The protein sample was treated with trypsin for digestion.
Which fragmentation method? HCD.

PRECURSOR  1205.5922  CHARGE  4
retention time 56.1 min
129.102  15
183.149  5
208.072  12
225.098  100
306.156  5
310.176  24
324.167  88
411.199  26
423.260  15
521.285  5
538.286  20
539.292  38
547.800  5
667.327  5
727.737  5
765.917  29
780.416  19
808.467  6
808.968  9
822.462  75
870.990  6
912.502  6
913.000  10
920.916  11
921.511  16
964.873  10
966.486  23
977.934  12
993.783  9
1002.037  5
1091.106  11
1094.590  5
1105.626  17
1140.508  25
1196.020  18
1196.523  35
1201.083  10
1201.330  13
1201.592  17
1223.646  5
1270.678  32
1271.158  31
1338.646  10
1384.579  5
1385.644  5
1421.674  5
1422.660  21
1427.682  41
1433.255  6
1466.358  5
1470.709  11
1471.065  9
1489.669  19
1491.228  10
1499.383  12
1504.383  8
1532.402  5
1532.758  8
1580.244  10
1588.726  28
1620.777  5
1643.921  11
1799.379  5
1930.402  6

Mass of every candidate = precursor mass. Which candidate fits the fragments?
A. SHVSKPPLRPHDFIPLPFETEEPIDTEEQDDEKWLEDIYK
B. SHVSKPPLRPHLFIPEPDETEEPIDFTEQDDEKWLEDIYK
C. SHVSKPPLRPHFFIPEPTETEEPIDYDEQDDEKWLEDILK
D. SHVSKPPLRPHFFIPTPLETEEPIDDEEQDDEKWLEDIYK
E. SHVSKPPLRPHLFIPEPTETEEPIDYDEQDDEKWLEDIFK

(D)

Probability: 0.99
Labelled peaks: y1-H2O (129.10), b2 (225.10), b3-H2O (306.16), y2 (310.18), b3 (324.17), b4 (411.20), y3 (423.26), b5-H2O (521.29), y4 (538.29), b5 (539.29), y8 2+ (547.80), y5 (667.33), b19 3+ (727.74), b13 2+ (765.92), y6 (780.42), b14 2+ (822.46), b15 2+ (870.99), b16-H2O 2+ (912.50), b16-NH3 2+ (913.00), b16 2+ (921.51), y7 (966.49), y15 2+ (977.93), b19 2+ (1091.11), y8 (1094.59), y18 2+ (1140.51), y19-H2O 2+ (1196.02), y19-NH3 2+ (1196.52), precursor-H2O 4+ (1201.08), precursor-NH3 4+ (1201.33), y9 (1223.65), b22 2+ (1270.68), y10 (1338.65), y22 2+ (1384.58), y35 3+ (1427.68), b25 2+ (1433.26), b37 3+ (1466.36), y24 2+ (1489.67), y37 3+ (1499.38), y38 3+ (1532.40), y26 2+ (1588.73), b14 (1643.92)